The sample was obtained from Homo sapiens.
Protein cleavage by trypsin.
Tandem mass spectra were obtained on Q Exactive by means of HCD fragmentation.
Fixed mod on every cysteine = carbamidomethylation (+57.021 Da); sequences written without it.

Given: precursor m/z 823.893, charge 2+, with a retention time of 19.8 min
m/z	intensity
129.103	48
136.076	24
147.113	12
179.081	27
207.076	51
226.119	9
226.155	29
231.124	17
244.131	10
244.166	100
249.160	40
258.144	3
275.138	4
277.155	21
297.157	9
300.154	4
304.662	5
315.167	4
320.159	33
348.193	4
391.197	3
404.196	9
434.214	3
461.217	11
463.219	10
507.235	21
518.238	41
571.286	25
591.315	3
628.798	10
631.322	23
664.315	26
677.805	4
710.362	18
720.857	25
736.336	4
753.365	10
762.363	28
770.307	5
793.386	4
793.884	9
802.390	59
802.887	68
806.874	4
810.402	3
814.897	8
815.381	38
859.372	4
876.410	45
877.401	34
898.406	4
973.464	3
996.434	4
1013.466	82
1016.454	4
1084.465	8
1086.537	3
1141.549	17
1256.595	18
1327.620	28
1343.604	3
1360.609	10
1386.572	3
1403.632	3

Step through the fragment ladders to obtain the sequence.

The uncharged mass of the precursor at m/z 823.893 (2+) is 1645.771 Da.

y series | from C-terminus | start H2O + H+ (19.018):
y1 147.113: +128.095 = K
y2 244.166: +97.053 = P
y3 404.196: +160.030 = C(+57.02)
y4 461.217: +57.021 = G
y5 518.238: +57.021 = G
y6 631.322: +113.084 = L/I
y7 762.363: +131.041 = M
y8 876.410: +114.047 = N
y9 1013.466: +137.056 = H
y10 1141.549: +128.083 = K
y11 1256.595: +115.046 = D
y12 1327.620: +71.025 = A
Gap from the last y ion to MH+: 319.16 = a gap, perhaps R + Y

b series read N-terminus first; origin at a proton (1.007):
b1 207.076: +206.069 = Y with the terminal +43.01
b2 320.159: +113.083 = L/I
b3 391.197: +71.038 = A
b 1016.454: +625.257 = a stretch that the mass alone does not identify
b 1403.632: +387.178 = a stretch that the mass alone does not identify
From the end of the b ladder to the whole peptide (MH+, less water): 225.14 = a gap, perhaps K + P

The matched peptide is [Carbamyl]-YIADKHNMLGGCPK, calculated mass 1645.770 Da. The mass differences alone cannot distinguish L from I.

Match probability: 90%
Marked peaks:
244.166	y2
1013.466	y9
207.076	b1
129.103	y1-H2O
876.410	y8
518.238	y5
815.381	prec-NH3^2
320.159	b2
226.155	y2-H2O
1327.620	y12
762.363	y7
179.081	a1
664.315	y12^2
571.286	y10^2
720.857	y13^2
136.076	immonium Y
631.322	y6
507.235	y9^2
1256.595	y11
1141.549	y10
147.113	y1
461.217	y4
628.798	y11^2
753.365	b6-H2O
244.131	internal-DK
404.196	y3
300.154	internal-IAD
996.434	y9-NH3
315.167	internal-ADK
859.372	y8-NH3
1016.454	b8
391.197	b3
434.214	b7-H2O^2
1403.632	b12